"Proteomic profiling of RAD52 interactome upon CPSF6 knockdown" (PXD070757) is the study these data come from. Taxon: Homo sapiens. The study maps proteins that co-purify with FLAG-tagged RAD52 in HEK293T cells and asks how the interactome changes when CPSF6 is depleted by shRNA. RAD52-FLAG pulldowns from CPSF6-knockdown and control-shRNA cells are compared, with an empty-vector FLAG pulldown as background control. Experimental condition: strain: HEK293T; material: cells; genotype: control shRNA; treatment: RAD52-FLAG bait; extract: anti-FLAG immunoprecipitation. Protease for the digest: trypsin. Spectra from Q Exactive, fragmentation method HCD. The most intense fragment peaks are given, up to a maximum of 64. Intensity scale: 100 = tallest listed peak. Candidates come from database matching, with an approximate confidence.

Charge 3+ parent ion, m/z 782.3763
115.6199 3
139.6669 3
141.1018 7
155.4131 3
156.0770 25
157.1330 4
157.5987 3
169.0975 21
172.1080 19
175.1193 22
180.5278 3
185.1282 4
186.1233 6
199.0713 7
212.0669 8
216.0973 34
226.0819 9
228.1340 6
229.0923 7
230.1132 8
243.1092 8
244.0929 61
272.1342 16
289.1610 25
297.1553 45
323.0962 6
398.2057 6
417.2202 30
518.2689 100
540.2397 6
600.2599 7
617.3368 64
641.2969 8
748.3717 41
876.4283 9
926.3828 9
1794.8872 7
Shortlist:
#1 [Carbamidomethyl]-ADPAQTSDTLALNNQMVTQNR (fair)
Observed mass: 2344.107 Da
Annotation: 141.1018 internal-PA-28 | 157.1330 internal-LA-28 | 169.0975 internal-PA | 175.1193 y1 | 185.1282 internal-LA | 216.0973 a2 | 226.0819 b2-18 | 228.1340 internal-LN | 229.0923 internal-NN | 230.1132 internal-QT | 243.1092 internal-NQ | 244.0929 b2 | 272.1342 y2-17 | 289.1610 y2 | 297.1553 internal-PAQ | 398.2057 internal-PAQT | 417.2202 y3 | 518.2689 y4 | 540.2397 b5 | 600.2599 internal-PAQTSD | 617.3368 y5 | 641.2969 b6 | 748.3717 y6 | 876.4283 y7 | 926.3828 b9-18